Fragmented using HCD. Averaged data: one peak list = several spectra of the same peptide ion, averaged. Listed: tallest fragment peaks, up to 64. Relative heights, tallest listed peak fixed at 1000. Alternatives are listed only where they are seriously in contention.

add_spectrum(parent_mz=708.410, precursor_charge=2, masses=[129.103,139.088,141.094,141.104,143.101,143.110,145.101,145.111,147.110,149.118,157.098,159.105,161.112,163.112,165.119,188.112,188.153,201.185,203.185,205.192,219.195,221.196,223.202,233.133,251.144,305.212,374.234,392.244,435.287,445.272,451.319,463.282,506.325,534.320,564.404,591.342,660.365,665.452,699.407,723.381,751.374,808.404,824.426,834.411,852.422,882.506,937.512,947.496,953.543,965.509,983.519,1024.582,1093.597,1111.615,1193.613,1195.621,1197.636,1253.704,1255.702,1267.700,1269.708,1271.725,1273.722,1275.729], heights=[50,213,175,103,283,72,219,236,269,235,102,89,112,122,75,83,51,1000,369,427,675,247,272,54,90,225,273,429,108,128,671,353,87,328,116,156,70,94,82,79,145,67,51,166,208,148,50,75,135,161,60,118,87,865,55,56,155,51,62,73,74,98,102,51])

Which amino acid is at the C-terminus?
Lysine, K.

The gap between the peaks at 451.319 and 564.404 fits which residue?
The residue matching the gap of 113.085 is leucine or isoleucine (L/I), residue mass 113.084.

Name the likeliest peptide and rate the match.
1. [iTRAQ8plex]-SAAGC[Carbamidomethyl]TIK[iTRAQ8plex] [firm, 99%]

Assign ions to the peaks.
451.32 -> y_1 +K[iTRAQ8plex] | 564.40 -> y_2 +I | 665.45 -> y_3 +T | 882.51 -> y_5 +GC[Carbamidomethyl] | 953.54 -> y_6 +A | 1024.58 -> y_7 +A | 392.24 -> b_1 +[iTRAQ8plex]-S | 463.28 -> b_2 +A | 534.32 -> b_3 +A | 591.34 -> b_4 +G | 751.37 -> b_5 +C[Carbamidomethyl] | 852.42 -> b_6 +T | 965.51 -> b_7 +I | 445.27 -> b_2-H2O | 834.41 -> b_6-H2O | 947.50 -> b_7-H2O | 435.29 -> a_2 | 506.33 -> a_3 | 723.38 -> a_5 | 824.43 -> a_6 | 937.51 -> a_7 | 699.41 -> prec-H2O++ | 305.21 -> cleaved tag

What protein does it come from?
Aconitate hydratase B (acnB, P36683), residues 603 to 610.

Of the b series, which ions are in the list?
b1, b2, b3, b4, b5, b6 and b7.

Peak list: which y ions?
y1, y2, y3, y5, y6 and y7.

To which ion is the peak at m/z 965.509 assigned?
At m/z 965.509: b_7, corresponding to the first 7 residues (SAAGCTI), charge 1+.